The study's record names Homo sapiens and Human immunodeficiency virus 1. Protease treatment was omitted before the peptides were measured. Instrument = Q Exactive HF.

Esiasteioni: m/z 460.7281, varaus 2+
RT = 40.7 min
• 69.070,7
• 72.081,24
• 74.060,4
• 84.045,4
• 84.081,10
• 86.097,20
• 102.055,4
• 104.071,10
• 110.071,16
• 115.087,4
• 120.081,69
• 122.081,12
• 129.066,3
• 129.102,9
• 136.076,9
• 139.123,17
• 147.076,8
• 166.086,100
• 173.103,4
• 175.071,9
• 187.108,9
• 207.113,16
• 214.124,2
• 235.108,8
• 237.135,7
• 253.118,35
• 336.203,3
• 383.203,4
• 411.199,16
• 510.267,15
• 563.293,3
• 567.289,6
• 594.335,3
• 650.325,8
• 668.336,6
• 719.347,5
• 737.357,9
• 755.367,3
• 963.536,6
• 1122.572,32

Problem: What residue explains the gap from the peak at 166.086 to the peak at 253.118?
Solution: Observed difference: 87.032. Matching residue: serine (S). Residue mass: 87.032.

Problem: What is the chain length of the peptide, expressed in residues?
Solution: 9 residues.

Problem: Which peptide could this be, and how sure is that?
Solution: SSVHVGTSF (99%)

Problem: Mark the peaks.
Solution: 166.086 [y1]; 253.118 [y2]; 175.071 [b2]; 411.199 [b4]; 510.267 [b5]; 567.289 [b6]; 668.336 [b7]; 755.367 [b8]; 235.108 [y2-H2O]; 650.325 [b7-H2O]; 737.357 [b8-H2O]; 147.076 [a2]; 383.203 [a4]; 187.108 [int(SV)]; 237.135 [int(VH)]; 336.203 [int(VHV)]; 72.081 [Imm-V]; 74.060 [Imm-T]; 110.071 [Imm-H]; 120.081 [Imm-F]

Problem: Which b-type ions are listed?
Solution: b2, b4, b5, b6, b7 and b8.

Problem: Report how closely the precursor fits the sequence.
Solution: Calculated m/z: 460.7272; error: +1.8 ppm.

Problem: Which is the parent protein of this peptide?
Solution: Lysosomal-trafficking regulator (LYST, Q99698, Homo sapiens), residues 850 to 858.

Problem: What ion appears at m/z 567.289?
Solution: What appears at m/z 567.289 is b6, namely the first 6 residues (SSVHVG), charge 1+.